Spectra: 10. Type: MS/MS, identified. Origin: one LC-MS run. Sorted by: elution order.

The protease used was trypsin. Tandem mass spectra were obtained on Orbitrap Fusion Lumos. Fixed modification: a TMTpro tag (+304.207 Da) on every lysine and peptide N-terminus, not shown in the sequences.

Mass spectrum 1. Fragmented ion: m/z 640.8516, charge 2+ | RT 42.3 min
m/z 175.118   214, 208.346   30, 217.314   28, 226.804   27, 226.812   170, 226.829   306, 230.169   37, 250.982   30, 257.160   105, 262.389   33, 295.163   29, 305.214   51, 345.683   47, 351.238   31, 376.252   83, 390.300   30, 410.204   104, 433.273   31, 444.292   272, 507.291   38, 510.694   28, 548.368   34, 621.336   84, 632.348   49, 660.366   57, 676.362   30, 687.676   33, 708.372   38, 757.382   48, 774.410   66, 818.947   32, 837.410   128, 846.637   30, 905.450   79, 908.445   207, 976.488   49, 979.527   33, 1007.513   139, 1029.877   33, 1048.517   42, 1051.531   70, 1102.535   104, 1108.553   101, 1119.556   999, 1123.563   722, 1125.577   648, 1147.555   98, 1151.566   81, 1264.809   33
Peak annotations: [(175.12, "y1 +R"), (444.29, "y4 +AVV"), (660.37, "y6 +SE"), (774.41, "y7 +N"), (905.45, "y8 +M"), (376.25, "b1 +A"), (507.29, "b2 +M"), (621.34, "b3 +N"), (708.37, "b4 +S"), (837.41, "b5 +E"), (908.45, "b6 +A"), (1007.51, "b7 +V"), (257.16, "y2-NH3"), (757.38, "y7-NH3"), (305.21, "cleaved tag")]
Peptide: AMNSEAVVR [99%]
Share of listed intensity explained: 28%

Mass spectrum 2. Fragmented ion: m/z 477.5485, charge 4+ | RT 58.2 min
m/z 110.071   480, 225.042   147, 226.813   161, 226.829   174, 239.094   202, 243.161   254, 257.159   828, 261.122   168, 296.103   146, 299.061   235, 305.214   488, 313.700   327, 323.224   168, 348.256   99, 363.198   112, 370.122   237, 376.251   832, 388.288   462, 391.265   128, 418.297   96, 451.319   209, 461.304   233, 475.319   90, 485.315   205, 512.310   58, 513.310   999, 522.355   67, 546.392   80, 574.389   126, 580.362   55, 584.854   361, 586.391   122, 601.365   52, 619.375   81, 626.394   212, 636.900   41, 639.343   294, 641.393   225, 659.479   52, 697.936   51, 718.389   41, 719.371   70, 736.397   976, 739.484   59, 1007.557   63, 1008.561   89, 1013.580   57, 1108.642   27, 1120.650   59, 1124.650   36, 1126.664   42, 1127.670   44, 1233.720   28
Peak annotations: [(363.20, "y3 +TSR"), (639.34, "y5 +YL"), (736.40, "y6 +P"), (584.85, "y7^2+ +K"), (641.39, "y8^2+ +L"), (697.94, "y9^2+ +L"), (376.25, "b1 +A"), (513.31, "b2 +H"), (257.16, "b2^2+"), (626.39, "b3 +L"), (313.70, "b3^2+"), (739.48, "b4 +L"), (586.39, "b5^2+ +K"), (391.27, "b5^3+"), (718.39, "y6-H2O"), (719.37, "y6-NH3"), (348.26, "a1"), (485.32, "a2"), (261.12, "int PY"), (546.39, "int LK"), (659.48, "int LLK"), (110.07, "Imm-H"), (305.21, "cleaved tag")]
Peptide: AHLLKPYLTSR [99%]
Share of listed intensity explained: 66%

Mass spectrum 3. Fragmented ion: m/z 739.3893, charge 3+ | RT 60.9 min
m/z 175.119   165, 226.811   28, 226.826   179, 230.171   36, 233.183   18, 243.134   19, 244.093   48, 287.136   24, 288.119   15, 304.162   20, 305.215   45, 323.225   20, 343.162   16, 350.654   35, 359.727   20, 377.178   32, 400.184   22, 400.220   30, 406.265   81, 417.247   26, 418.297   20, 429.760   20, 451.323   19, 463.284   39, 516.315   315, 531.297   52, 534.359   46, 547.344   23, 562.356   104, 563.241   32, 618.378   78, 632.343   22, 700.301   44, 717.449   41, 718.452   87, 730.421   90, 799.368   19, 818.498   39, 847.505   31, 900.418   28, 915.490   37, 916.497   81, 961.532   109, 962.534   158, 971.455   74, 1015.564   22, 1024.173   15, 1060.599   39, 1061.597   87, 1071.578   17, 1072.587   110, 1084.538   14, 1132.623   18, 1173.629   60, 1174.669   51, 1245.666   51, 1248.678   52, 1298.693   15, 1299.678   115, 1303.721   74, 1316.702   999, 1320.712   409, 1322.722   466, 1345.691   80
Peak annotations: [(175.12, "y1 +R"), (377.18, "y3 +SD"), (563.24, "y5 +AD"), (700.30, "y6 +H"), (350.65, "y6^2+"), (799.37, "y7 +V"), (400.18, "y7^2+"), (900.42, "y8 +T"), (971.46, "y9 +A"), (1084.54, "y10 +I"), (418.30, "b1 +I"), (547.34, "b2 +E"), (618.38, "b3 +A"), (717.45, "b4 +V"), (818.50, "b5 +T"), (1132.62, "b9"), (305.22, "cleaved tag")]
Peptide: IEAVTGEGAIATVHADSDR [90%]
Share of listed intensity explained: 14%
Probable co-eluting peptide: TGVGVQDVLER/2 at m/z 738.92, with y2 304.16, y3 417.25, b2 463.28, y4 516.32, b3 562.36, y8 915.49, b7 961.53, b8 1060.60, y10 1071.58

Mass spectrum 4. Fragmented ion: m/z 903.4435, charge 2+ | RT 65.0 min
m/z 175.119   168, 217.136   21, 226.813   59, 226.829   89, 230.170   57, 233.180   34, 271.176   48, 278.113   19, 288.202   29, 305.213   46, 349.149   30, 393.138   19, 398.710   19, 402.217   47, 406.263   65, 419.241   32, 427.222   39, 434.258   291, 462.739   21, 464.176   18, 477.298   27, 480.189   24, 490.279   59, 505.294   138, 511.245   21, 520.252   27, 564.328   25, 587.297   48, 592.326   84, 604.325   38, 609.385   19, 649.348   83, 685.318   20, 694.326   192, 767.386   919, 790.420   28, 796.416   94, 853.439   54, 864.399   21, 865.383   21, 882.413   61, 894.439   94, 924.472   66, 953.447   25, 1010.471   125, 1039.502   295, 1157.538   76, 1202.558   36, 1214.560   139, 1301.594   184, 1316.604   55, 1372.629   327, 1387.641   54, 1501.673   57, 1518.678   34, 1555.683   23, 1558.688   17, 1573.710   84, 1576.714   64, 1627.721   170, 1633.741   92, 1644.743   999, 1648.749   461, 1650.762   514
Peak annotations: [(175.12, "y1 +R"), (288.20, "y2 +I"), (419.24, "y3 +M"), (490.28, "y4 +A"), (604.33, "y5 +N"), (767.39, "y6 +Y"), (882.41, "y7 +D"), (953.45, "y8 +A"), (1010.47, "y9 +G"), (1157.54, "y10 +F"), (1214.56, "y11 +G"), (1301.59, "y12 +S"), (1372.63, "y13 +A"), (434.26, "b1 +E"), (505.29, "b2 +A"), (592.33, "b3 +S"), (649.35, "b4 +G"), (796.42, "b5 +F"), (853.44, "b6 +G"), (924.47, "b7 +A"), (1039.50, "b8 +D"), (1202.56, "b9 +Y"), (1316.60, "b10 +N"), (1387.64, "b11 +A"), (1518.68, "b12 +M"), (271.18, "y2-NH3"), (402.22, "y3-NH3"), (587.30, "y5-NH3"), (864.40, "y7-H2O"), (865.38, "y7-NH3"), (406.26, "a1"), (477.30, "a2"), (564.33, "a3"), (894.44, "precursor-H2O^2+"), (278.11, "int YN"), (349.15, "int YNA"), (393.14, "int DYN"), (464.18, "int ADYN"), (480.19, "int YNAM"), (305.21, "cleaved tag")]
Peptide: EASGFGADYNAMIR [99%]
Share of listed intensity explained: 56%

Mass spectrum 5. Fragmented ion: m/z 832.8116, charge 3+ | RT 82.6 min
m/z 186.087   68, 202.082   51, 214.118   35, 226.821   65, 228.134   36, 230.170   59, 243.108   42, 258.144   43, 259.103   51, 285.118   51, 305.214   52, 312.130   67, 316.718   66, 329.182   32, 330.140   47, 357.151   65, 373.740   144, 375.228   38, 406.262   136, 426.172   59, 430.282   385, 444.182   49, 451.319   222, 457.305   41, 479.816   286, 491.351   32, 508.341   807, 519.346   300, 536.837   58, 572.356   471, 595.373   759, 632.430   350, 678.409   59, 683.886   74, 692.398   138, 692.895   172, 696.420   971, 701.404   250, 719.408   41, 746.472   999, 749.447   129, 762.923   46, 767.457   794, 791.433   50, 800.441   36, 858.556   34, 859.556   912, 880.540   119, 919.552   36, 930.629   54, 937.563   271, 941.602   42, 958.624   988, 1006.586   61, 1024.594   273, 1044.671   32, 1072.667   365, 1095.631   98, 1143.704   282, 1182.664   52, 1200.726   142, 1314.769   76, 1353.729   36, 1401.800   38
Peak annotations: [(451.32, "y1 +K"), (508.34, "y2 +G"), (595.37, "y3 +S"), (696.42, "y4 +T"), (767.46, "y5 +A"), (880.54, "y6 +L"), (937.56, "y7 +G"), (1024.59, "y8 +S"), (1095.63, "y9 +A"), (1182.66, "y10 +S"), (1353.73, "y12 +GN"), (406.26, "b1 +T"), (519.35, "b2 +I"), (632.43, "b3 +L"), (746.47, "b4 +N"), (859.56, "b5 +L"), (958.62, "b6 +V"), (1072.67, "b7 +N"), (1143.70, "b8 +A"), (1200.73, "b9 +G"), (1314.77, "b10 +N"), (1401.80, "b11 +S"), (678.41, "y4-H2O"), (749.45, "y5-H2O"), (375.23, "y5-H2O^2+"), (919.55, "y7-H2O"), (1006.59, "y8-H2O"), (941.60, "b6-NH3"), (491.35, "a2"), (930.63, "a6"), (1044.67, "a7"), (186.09, "int NA"), (202.08, "int NS"), (214.12, "int VN"), (228.13, "int LN"), (243.11, "int NAG"), (258.14, "int SGL"), (259.10, "int GNS"), (329.18, "int ASGL"), (330.14, "int AGNS"), (357.15, "int NAGN"), (305.21, "cleaved tag")]
Peptide: TILNLVNAGNSASGLATSGK [99%]
Share of listed intensity explained: 79%

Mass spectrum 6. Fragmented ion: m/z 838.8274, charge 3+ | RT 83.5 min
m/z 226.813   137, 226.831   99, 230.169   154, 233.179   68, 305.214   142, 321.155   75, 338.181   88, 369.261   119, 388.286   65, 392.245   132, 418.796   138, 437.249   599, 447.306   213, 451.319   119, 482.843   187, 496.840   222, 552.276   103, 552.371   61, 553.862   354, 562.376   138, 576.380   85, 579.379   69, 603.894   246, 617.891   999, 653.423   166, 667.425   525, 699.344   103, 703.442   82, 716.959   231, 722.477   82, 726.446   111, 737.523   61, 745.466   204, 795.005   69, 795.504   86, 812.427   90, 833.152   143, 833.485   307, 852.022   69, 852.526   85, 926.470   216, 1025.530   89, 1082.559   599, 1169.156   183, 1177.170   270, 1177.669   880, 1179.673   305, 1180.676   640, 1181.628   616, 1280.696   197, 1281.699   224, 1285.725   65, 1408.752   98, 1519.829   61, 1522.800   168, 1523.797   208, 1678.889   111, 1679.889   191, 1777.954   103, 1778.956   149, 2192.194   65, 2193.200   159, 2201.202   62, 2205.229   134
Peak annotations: [(338.18, "y2 +YR"), (437.25, "y3 +V"), (552.28, "y4 +D"), (699.34, "y5 +F"), (812.43, "y6 +L"), (926.47, "y7 +N"), (1025.53, "y8 +V"), (1082.56, "y9 +G"), (1181.63, "y10 +V"), (1280.70, "y11 +V"), (1408.75, "y12 +Q"), (1522.80, "y13 +N"), (1678.89, "y15 +GV"), (1777.95, "y16 +V"), (369.26, "b1^2+ +K"), (418.80, "b2^2+ +V"), (447.31, "b3^2+ +G"), (496.84, "b4^2+ +V"), (553.86, "b5^2+ +N"), (617.89, "b6^2+ +Q"), (667.43, "b7^2+ +V"), (716.96, "b8^2+ +V"), (745.47, "b9^2+ +G"), (795.01, "b10^2+ +V"), (852.02, "b11^2+ +N"), (321.16, "y2-NH3"), (833.15, "precursor-NH3^3+"), (305.21, "cleaved tag"), (795.50, "b10^2+ isotope"), (833.49, "precursor-NH3^3+ isotope"), (852.53, "b11^2+ isotope"), (1281.70, "y11 isotope"), (1523.80, "y13 isotope"), (1679.89, "y15 isotope"), (1778.96, "y16 isotope")]
Peptide: KVGVNQVVGVNLFDVYR [99%]
Share of listed intensity explained: 62%

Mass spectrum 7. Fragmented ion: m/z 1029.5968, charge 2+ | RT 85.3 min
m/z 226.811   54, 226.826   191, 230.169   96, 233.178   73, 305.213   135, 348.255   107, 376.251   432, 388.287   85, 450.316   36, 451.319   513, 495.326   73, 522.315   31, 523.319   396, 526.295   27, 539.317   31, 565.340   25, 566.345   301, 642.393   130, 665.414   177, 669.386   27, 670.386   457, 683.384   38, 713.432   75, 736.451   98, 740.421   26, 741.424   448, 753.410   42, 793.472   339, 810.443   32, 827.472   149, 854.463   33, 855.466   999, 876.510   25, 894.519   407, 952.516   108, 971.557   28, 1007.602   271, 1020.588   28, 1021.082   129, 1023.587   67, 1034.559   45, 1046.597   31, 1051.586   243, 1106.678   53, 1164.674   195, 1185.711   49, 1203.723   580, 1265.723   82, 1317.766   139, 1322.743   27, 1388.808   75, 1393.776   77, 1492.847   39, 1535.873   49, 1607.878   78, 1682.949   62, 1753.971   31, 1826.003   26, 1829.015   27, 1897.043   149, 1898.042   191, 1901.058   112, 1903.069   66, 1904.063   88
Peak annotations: [(451.32, "y1 +K"), (566.35, "y2 +D"), (665.41, "y3 +V"), (736.45, "y4 +A"), (793.47, "y5 +G"), (894.52, "y6 +T"), (1007.60, "y7 +L"), (1106.68, "y8 +V"), (1203.72, "y9 +P"), (1317.77, "y10 +N"), (1388.81, "y11 +A"), (1535.87, "y12 +F"), (1682.95, "y13 +F"), (376.25, "b1 +A"), (523.32, "b2 +F"), (670.39, "b3 +F"), (741.42, "b4 +A"), (855.47, "b5 +N"), (952.52, "b6 +P"), (1051.59, "b7 +V"), (1164.67, "b8 +L"), (1265.72, "b9 +T"), (1322.74, "b10 +G"), (1393.78, "b11 +A"), (1492.85, "b12 +V"), (1607.88, "b13 +D"), (876.51, "y6-H2O"), (1185.71, "y9-H2O"), (1034.56, "b7-NH3"), (348.26, "a1"), (495.33, "a2"), (642.39, "a3"), (713.43, "a4"), (827.47, "a5"), (1023.59, "a7"), (1020.59, "precursor-H2O^2+"), (1021.08, "precursor-NH3^2+"), (539.32, "int PVLTGA"), (305.21, "cleaved tag")]
Peptide: AFFANPVLTGAVDK [99%]
Share of listed intensity explained: 83%

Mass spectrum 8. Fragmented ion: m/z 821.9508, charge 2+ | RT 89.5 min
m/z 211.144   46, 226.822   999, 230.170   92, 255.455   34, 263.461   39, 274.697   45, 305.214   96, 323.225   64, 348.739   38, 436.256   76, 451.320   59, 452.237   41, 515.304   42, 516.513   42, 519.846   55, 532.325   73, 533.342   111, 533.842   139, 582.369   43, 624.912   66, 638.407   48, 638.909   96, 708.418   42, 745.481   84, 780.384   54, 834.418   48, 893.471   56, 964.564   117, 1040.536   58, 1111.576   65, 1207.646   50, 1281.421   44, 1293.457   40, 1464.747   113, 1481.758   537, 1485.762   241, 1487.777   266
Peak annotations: [(532.33, "y4"), (964.56, "y8"), (1207.65, "y10 +NE"), (436.26, "b1 +M"), (780.38, "b4 +NET"), (893.47, "b5 +L"), (1040.54, "b6 +F"), (1111.58, "b7 +A"), (515.30, "y4-NH3"), (305.21, "cleaved tag")]
Peptide: MNETLFAPLFR [90%]
Share of listed intensity explained: 16%

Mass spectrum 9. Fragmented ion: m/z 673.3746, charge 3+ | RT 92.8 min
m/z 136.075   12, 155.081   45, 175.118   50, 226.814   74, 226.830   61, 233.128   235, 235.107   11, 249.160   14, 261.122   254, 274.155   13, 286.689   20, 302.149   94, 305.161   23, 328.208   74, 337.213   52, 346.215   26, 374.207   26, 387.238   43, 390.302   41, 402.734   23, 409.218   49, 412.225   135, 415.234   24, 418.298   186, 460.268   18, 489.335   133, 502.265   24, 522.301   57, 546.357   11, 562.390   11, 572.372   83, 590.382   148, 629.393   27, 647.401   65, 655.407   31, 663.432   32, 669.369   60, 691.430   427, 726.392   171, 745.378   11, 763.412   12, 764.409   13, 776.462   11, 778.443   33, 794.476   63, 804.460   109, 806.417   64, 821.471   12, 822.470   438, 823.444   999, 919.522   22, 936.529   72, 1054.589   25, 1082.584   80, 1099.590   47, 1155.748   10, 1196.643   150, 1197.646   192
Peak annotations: [(175.12, "y1 +R"), (409.22, "y3 +SF"), (522.30, "y4 +L"), (669.37, "y5 +F"), (726.39, "y6 +G"), (823.44, "y7 +P"), (412.23, "y7^2+"), (936.53, "y8 +I"), (1099.59, "y9 +Y"), (1196.64, "y10 +P"), (418.30, "b1 +I"), (489.34, "b2 +A"), (590.38, "b3 +T"), (691.43, "b4 +T"), (822.47, "b5 +M"), (919.52, "b6 +P"), (1082.58, "b7 +Y"), (305.16, "y2-NH3"), (806.42, "y7-NH3"), (572.37, "b3-H2O"), (804.46, "b5-H2O"), (390.30, "a1"), (562.39, "a3"), (663.43, "a4"), (794.48, "a5"), (1054.59, "a7"), (155.08, "int PG"), (233.13, "int PY-CO"), (235.11, "int SF"), (261.12, "int PY"), (302.15, "int PGF"), (374.21, "int PYI"), (415.23, "int IPGF"), (502.27, "int PGFLS"), (136.08, "Imm-Y"), (1197.65, "y10 isotope")]
Peptide: IATTMPYIPGFLSFR [99%]
Share of listed intensity explained: 88%

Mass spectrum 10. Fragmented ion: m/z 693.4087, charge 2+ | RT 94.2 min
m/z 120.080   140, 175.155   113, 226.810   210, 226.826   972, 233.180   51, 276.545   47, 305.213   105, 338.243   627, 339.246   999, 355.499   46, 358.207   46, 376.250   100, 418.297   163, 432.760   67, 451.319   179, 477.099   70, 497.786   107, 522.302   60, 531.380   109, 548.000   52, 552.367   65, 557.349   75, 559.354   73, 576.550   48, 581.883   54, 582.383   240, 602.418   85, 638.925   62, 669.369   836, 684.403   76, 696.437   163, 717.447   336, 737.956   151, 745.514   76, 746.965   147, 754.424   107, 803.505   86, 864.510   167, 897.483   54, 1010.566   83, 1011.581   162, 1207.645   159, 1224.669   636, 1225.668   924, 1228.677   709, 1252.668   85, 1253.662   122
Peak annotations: [(522.30, "y4"), (669.37, "y5 +F"), (897.48, "y7 +LD"), (1010.57, "y8 +L"), (376.25, "b1 +A"), (602.42, "b3 +LL"), (717.45, "b4 +D"), (864.51, "b5 +F"), (1011.58, "b6 +F"), (358.21, "y3-NH3"), (684.40, "precursor-H2O^2+"), (120.08, "Imm-F"), (305.21, "cleaved tag")]
Peptide: ALLDFFLSR [99%]
Share of listed intensity explained: 22%